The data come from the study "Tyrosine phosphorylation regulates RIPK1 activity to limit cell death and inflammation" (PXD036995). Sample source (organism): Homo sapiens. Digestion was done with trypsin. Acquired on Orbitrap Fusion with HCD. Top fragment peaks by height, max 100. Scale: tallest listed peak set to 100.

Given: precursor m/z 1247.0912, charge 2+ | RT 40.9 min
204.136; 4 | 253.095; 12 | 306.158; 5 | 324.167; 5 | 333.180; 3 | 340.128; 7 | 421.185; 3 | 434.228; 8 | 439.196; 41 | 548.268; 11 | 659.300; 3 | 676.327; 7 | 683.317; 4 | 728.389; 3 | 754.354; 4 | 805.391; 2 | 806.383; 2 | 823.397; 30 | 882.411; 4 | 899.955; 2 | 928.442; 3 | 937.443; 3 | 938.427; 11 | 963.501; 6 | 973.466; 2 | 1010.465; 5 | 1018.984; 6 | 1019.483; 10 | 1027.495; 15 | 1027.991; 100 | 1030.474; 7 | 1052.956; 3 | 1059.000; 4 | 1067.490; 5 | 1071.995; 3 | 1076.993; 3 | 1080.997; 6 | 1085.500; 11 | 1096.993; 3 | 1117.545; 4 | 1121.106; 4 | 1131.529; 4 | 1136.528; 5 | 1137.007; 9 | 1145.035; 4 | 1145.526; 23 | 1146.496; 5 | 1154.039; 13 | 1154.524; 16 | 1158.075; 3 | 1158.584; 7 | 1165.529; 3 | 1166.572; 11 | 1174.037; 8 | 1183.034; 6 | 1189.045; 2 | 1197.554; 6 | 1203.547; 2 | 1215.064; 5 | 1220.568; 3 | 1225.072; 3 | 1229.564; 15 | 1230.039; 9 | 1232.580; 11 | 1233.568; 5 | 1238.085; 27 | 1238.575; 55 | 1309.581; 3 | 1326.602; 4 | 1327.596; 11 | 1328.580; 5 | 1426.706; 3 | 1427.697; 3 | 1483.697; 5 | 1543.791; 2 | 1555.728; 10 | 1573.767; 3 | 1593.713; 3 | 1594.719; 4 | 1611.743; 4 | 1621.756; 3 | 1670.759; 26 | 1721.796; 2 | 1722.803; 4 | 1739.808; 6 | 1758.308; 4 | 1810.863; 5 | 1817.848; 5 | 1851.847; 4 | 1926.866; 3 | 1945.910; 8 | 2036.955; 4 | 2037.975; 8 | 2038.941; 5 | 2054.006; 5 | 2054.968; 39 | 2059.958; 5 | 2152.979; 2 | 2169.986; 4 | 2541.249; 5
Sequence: VSHDPFAQQRPYEN[+0.9840]FQNTEGK (99%)
PTMs: deamidation on N14 | Molecular formula: C109H157N31O37 | Calculated mass: 2492.1357 Da | Mass error: +12.9 ppm | Intensity explained: 78% | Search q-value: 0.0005 | Protein match: Receptor-interacting serine/threonine-protein kinase 1 (RIPK1, Q13546) | Location: 415-435 | Protein's organism: Homo sapiens | Precursor neutral mass: 2492.168 Da | Residues the ladder does not order: P5-F6, P11-Y12
Interpreted peaks:
204.136: y2+
253.095: internal-HD
306.158: b3-H2O+
324.167: b3+
333.180: y3+
340.128: internal-SHD
421.185: b4-H2O+
434.228: y4+
439.196: b4+
548.268: y5+
659.300: y6-NH3+
676.327: y6+
683.317: b6+
728.389: internal-PFAQQR
754.354: b7+
805.391: y7-H2O+
806.383: y13++
823.397: y7+
882.411: b8+
938.427: y8+
973.466: b16++
1010.465: b9+
1018.984: y17-H2O++
1019.483: y17-NH3++
1027.991: y17++
1030.474: b17++
1067.490: y9+
1071.995: b18-H2O++
1076.993: y18-NH3++
1080.997: b18++
1085.500: y18++
1136.528: b19-H2O++
1137.007: b19-NH3++
1145.035: y19-H2O++
1145.526: b19++
1154.039: y19++
1165.529: b20-NH3++
1166.572: b10+
1174.037: b20++
1189.045: y20-NH3++
1197.554: y20++
1238.085: precursor-H2O++
1238.575: precursor-NH3++
1309.581: y11-H2O+
1327.596: y11+
1426.706: b12+
1427.697: b12+ M+1
1483.697: y12+
1555.728: b13+
1593.713: y13-H2O+
1594.719: y13-NH3+
1611.743: y13+
1670.759: b14+
1721.796: y14-H2O+
1722.803: y14-NH3+
1739.808: y14+
1810.863: y15+
1817.848: b15+
1945.910: b16+
2036.955: y17-H2O+
2037.975: y17-NH3+
2054.968: y17+
2059.958: b17+
2152.979: y18-NH3+
2169.986: y18+